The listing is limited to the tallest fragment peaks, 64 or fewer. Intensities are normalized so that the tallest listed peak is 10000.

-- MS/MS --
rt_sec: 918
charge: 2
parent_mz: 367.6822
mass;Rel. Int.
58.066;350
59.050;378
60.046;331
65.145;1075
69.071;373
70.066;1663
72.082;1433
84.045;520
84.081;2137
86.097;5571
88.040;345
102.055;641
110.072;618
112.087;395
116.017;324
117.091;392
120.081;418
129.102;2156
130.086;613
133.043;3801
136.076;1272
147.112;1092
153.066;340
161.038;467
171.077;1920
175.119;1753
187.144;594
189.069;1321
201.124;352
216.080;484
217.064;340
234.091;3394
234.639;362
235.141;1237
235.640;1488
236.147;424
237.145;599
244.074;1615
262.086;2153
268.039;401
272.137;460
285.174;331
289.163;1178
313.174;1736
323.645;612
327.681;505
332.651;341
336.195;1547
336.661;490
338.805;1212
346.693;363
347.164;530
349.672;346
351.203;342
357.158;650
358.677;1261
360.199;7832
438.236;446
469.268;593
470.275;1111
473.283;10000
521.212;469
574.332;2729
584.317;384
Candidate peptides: {"TC[Carbamidomethyl]IGAGR": 0.70, "none of these": 0.30}
Assignments: 175.119 -> y1, 360.199 -> y4, 473.283 -> y5, 237.145 -> y5^2+, 262.086 -> b2, 244.074 -> b2-18, 357.158 -> b3-18, 234.091 -> a2, 358.677 -> precursor-18^2+, 86.097 -> imm. L/I, 112.087 -> imm. R-17, 133.043 -> imm. C(cam)

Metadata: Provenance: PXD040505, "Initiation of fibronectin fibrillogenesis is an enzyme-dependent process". The sample derives from Homo sapiens. Protease for the digest: trypsin. Fragmentation method: HCD.